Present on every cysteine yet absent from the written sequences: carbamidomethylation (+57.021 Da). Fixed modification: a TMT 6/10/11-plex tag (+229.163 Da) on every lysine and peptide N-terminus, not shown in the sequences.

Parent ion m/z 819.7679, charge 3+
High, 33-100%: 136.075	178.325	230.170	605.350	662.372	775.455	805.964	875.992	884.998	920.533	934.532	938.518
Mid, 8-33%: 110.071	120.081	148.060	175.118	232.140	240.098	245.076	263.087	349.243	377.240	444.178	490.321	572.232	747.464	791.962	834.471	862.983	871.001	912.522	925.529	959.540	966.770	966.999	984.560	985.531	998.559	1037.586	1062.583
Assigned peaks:
120.08	imm. F
136.08	imm. Y
148.06	y1
230.17	whole tag
245.08	y2-H2O
263.09	y2
349.24	a1
377.24	b1
490.32	b2
572.23	y5-H2O
605.35	b3
662.37	b4
747.46	a5
775.46	b5
805.96	b10++
834.47	b11++
875.99	b12-H2O++
885.00	b12++
925.53	b13-H2O++
934.53	b13++
938.52	b6
998.56	b14++
1037.59	b7
1062.58	b15++
Candidate peptides: {"FLDGIYVSEKGTVQQADE": "high, 99%"}
Molecular formula: C104[13C]8H175N23[15N]2O36 | Calculated monoisotopic mass: 2456.2841 Da | Explained intensity: 72% | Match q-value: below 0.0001 | Organism: Homo sapiens | Observed mass: 2456.282 Da

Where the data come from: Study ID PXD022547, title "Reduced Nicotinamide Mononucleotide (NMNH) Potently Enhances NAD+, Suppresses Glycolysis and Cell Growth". Species of origin: Homo sapiens. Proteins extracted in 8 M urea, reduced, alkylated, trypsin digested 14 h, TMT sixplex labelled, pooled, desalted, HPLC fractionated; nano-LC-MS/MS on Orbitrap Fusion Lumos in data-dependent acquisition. The sample: material: cultured cells. Proteins were subjected to digestion with trypsin. How were the spectra acquired? On Orbitrap Fusion Lumos, using HCD.